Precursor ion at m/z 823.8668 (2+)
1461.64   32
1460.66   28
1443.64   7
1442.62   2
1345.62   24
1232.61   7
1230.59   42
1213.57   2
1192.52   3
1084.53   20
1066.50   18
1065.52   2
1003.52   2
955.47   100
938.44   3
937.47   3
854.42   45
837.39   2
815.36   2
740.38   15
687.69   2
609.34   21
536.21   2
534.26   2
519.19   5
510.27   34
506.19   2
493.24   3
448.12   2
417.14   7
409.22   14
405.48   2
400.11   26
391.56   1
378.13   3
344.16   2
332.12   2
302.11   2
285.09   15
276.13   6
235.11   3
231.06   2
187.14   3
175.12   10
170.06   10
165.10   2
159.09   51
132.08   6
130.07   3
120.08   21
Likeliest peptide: WN(+0.98)DFQTNMVTSFR (99%)
Mods: deamidation on N2 | Theoretical neutral mass: 1645.7195 Da | Mass error: -0.3 ppm | Share of listed intensity explained: 81% | Bond coverage: 10 of 12 | Order not shown by the fragments: F4-Q5, S11-F12
Fragment annotation: 120.08 is immonium F, 159.09 is immonium W, 175.12 is y1, 231.06 is internal N(+0.98)D, 235.11 is internal SF, 276.13 is internal FQ, 285.09 is b2-NH3, 302.11 is b2, 344.16 is internal QTN, 378.13 is internal N(+0.98)DF, 400.11 is b3-NH3, 409.22 is y3, 417.14 is b3, 493.24 is y4-NH3, 506.19 is internal N(+0.98)DFQ, 510.27 is y4, 609.34 is y5, 740.38 is y6, 815.36 is precursor-NH3(2+), 837.39 is y7-NH3, 854.42 is y7, 938.44 is y8-NH3, 955.47 is y8, 1065.52 is y9-H2O, 1066.50 is y9-NH3, 1213.57 is y10-NH3, 1230.59 is y10, 1345.62 is y11, 1460.66 is y12

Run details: The study covers Spodoptera frugiperda and Trichoplusia ni. Experimental condition: strain: High Five; material: cells; extract: tryptic peptides, high pH reversed-phase prefractionated; method: MaxQuant Andromeda peak list, HCD FTMS. For digestion, trypsin was used. Charge deconvolution was applied to those fragments whose charge was readable.